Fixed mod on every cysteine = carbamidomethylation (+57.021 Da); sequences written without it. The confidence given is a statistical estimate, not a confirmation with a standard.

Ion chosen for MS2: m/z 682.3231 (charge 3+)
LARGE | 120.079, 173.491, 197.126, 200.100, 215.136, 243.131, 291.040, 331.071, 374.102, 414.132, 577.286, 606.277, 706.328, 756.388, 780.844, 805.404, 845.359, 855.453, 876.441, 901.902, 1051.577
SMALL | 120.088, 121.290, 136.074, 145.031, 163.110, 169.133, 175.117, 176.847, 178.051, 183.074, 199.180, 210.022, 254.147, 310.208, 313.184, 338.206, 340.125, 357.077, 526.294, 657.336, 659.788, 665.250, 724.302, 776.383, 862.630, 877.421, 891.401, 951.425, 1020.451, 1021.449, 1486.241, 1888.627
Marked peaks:
* 577.29 = y6
* 706.33 = y7
* 724.30 = y14++
* 780.84 = y15++
* 845.36 = y16++
* 901.90 = y17++
* 243.13 = b2
* 951.43 = b8
* 338.21 = b3-H2O
* 1020.45 = b9-H2O
* 215.14 = a2
* 1021.45 = b9-H2O isotope
First choice: ELLELEAMSMAVESTGNAK with a sodium ion in place of a proton (+21.982 Da); the site is not settled
Certainty: 40%

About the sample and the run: This sample is of Mus musculus origin. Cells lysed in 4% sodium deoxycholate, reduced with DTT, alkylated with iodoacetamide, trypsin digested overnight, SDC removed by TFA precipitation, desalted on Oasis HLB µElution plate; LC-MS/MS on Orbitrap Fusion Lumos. The protease used was trypsin. These are HCD spectra acquired on Orbitrap Fusion Lumos.